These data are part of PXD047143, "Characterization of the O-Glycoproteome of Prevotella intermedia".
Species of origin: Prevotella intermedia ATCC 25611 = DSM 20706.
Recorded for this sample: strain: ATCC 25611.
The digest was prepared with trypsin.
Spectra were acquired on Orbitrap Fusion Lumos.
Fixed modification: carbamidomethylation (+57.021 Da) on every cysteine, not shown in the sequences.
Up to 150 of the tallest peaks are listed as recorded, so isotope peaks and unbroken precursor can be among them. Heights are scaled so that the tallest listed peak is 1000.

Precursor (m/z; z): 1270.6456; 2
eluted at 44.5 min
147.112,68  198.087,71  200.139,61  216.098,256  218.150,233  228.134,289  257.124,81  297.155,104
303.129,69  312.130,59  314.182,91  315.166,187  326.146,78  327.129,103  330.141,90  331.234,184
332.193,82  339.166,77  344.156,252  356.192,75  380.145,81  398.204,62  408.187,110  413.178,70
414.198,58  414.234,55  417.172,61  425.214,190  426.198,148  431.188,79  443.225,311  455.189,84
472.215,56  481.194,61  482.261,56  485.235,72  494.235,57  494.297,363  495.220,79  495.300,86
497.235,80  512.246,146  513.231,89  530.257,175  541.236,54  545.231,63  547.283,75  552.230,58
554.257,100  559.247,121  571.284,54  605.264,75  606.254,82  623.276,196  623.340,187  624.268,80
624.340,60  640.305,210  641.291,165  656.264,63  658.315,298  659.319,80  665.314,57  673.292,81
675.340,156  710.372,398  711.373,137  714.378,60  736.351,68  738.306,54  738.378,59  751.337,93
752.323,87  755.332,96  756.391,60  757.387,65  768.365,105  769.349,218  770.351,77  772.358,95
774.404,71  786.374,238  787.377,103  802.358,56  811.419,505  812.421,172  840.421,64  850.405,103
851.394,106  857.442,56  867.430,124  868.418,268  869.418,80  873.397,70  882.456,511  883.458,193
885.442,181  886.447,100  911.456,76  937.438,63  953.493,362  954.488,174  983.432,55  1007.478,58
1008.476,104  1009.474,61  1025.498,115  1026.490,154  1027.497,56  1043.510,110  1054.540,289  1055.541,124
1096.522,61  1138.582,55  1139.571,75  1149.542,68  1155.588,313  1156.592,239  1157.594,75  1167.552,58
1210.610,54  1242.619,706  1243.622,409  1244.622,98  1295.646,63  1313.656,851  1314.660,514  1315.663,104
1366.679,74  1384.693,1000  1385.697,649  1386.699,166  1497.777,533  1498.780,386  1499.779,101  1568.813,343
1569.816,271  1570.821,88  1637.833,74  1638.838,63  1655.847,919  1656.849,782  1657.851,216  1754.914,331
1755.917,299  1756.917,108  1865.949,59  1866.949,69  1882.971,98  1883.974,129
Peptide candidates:
#1 LNSQSQQVSALAASTTAATSEYIAK (99%)
Modifications: none | Theoretical neutral mass: 2539.2766 Da | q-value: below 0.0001 | Order not fixed by the main ion series: L1-N2
Marked peaks:
  147.112 y1
  198.087 SQ-H2O internal
  200.139 a2
  216.098 SQ internal
  218.150 y2
  228.134 b2
  257.124 QQ internal
  297.155 b3-H2O
  303.129 SQS internal
  312.130 NSQ-H2O internal
  315.166 b3
  326.146 QSQ-H2O internal
  330.141 NSQ internal
  331.234 y3
  344.156 QSQ internal
  356.192 QQV internal
  380.145 SEY internal
  417.172 NSQS internal
  425.214 b4-H2O
  426.198 b4-NH3
  431.188 SQSQ internal
  443.225 b4
  472.215 QSQQ internal
  481.194 TSEY internal
  494.297 y4
  495.300 y4 isotope
  512.246 b5-H2O
  513.231 b5-NH3
  530.257 b5
  623.340 y5
  624.340 y5 isotope
  640.305 b6-H2O
  641.291 b6-NH3
  658.315 b6
  659.319 b6 isotope
  710.372 y6
  711.373 y6 isotope
  768.365 b7-H2O
  769.349 b7-NH3
  770.351 b7-NH3 isotope
  786.374 b7
  787.377 b7 isotope
  811.419 y7
  812.421 y7 isotope
  857.442 a8
  867.430 b8-H2O
  868.418 b8-NH3
  869.418 b8-NH3 isotope
  882.456 y8
  883.458 y8 isotope
  885.442 b8
  886.447 b8 isotope
  953.493 y9
  954.488 y9 isotope
  1025.498 b10-H2O
  1026.490 b10-NH3
  1027.497 b10-NH3 isotope
  1043.510 b10
  1054.540 y10
  1055.541 y10 isotope
  1138.582 b11-H2O
  1139.571 b11-NH3
  1155.588 y11
  1156.592 y11 isotope
  1157.594 y11 2nd isotope
  1210.610 b12-NH3
  1242.619 y12
  1243.622 y12 isotope
  1244.622 y12 2nd isotope
  1295.646 y13-H2O
  1313.656 y13
  1314.660 y13 isotope
  1315.663 y13 2nd isotope
  1366.679 y14-H2O
  1384.693 y14
  1385.697 y14 isotope
  1386.699 y14 2nd isotope
  1497.777 y15
  1498.780 y15 isotope
  1499.779 y15 2nd isotope
  1568.813 y16
  1569.816 y16 isotope
  1570.821 y16 2nd isotope
  1637.833 y17-H2O
  1638.838 y17-H2O isotope
  1655.847 y17
  1656.849 y17 isotope
  1657.851 y17 2nd isotope
  1754.914 y18
  1755.917 y18 isotope
  1756.917 y18 2nd isotope
  1865.949 y19-NH3
  1866.949 y19-NH3 isotope
  1882.971 y19
  1883.974 y19 isotope